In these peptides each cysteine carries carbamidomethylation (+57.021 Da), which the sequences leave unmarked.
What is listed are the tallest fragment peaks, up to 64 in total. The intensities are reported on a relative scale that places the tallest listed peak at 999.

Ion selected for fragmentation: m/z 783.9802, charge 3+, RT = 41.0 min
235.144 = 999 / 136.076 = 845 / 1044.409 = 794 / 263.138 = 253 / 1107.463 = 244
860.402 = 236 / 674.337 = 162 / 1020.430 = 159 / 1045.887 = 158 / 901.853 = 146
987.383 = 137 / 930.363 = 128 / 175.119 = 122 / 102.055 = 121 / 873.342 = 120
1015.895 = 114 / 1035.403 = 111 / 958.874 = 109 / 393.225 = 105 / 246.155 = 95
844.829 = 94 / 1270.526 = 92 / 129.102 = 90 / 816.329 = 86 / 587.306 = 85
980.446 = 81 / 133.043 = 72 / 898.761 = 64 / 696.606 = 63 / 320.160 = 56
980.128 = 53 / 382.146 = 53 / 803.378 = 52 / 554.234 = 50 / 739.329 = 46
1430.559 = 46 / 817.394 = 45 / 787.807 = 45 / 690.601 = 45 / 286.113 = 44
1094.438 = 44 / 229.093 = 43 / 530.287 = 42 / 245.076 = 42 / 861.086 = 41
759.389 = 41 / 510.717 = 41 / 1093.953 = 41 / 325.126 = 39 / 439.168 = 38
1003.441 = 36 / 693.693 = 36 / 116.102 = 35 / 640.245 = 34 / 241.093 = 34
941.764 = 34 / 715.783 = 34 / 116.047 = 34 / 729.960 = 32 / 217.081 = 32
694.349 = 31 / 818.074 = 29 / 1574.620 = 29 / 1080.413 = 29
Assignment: YVGGGGGGGGGGSCYSCGESGHFAR (high)
PTMs: only the fixed ones | Observed mass: 2348.919 Da | Residues the ladder does not order: Y1-V2, G12-S13
Annotation: 235.14 -> a_2, 136.08 -> Y immonium, 1044.41 -> y_23++, 263.14 -> b_2, 1107.46 -> y_10, 860.40 -> y_8, 674.34 -> y_6, 1020.43 -> y_9, 901.85 -> y_18++, 987.38 -> y_21++, 930.36 -> y_19++, 175.12 -> y_1, 102.06 -> E immonium, 873.34 -> y_17++, 1015.90 -> y_22++, 1035.40 -> y_23-H2O++, 958.87 -> y_20++, 393.23 -> y_3, 246.16 -> y_2, 844.83 -> y_16++, 1270.53 -> y_11, 587.31 -> y_5, 133.04 -> C(cam) immonium, 696.61 -> y_23+++, 320.16 -> b_3, 803.38 -> y_7, 554.23 -> y_10++, 1430.56 -> y_12, 787.81 -> y_14++, 229.09 -> internal-GGGG, 530.29 -> y_4, 510.72 -> y_9++, 715.78 -> y_12++, 217.08 -> internal-ES, 1574.62 -> y_14, 1080.41 -> b_14

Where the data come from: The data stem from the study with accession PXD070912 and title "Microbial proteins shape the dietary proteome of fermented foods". Metaproteomic survey of 17 fermented foods, each analysed in triplicate, to measure how much microbial protein contributes to the food proteome. This subset holds three tempeh runs. Experimental condition: material: tempeh; extract: SDS lysate, S-Trap tryptic peptides. Protease used: trypsin. Mass spectrometer Orbitrap Exploris 480, fragmentation HCD.